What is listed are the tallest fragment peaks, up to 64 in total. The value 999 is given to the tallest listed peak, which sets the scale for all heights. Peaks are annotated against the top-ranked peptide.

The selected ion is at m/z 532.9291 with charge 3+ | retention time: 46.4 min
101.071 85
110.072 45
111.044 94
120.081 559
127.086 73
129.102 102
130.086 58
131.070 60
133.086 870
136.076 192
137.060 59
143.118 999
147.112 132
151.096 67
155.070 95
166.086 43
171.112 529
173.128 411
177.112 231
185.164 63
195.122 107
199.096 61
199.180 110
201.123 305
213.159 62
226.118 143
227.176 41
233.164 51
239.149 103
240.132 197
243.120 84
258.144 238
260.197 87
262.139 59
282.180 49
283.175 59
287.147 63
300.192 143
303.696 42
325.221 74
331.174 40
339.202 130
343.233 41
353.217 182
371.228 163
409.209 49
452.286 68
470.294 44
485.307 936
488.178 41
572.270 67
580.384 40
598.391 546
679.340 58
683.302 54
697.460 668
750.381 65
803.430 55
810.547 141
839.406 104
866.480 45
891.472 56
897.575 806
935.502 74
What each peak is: 120.081 is imm F, 136.076 is imm Y, 147.112 is y1, 129.102 is y1-H2O, 101.071 is imm Q, 572.270 is y4, 750.381 is b7, 262.139 is y2, 130.086 is y1-NH3, 679.340 is b6, 683.302 is y5-NH3, 409.209 is y3, 110.072 is imm H
Best match: EEHLVAAFQYFDK (prob. 0.90)
Modifications: none
Formula: C75H105N17O22
Calculated monoisotopic mass: 1595.7620 Da
Mass error: +2.2 ppm
Share of listed intensity explained: 13%
Bonds covered: 6 of 12
Neutral mass: 1595.765 Da
Order not shown by the fragments: E1-A6, F8-Q9

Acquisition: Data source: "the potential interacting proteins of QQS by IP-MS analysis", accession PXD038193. The sample under study is from Arabidopsis thaliana. Experimental condition: material: anthers; time: flower stage 12-15; genotype: QQS overexpression (35S:QQS-Flag); extract: anti-FLAG immunoprecipitation. Enzyme: trypsin. Acquisition: HCD on LTQ.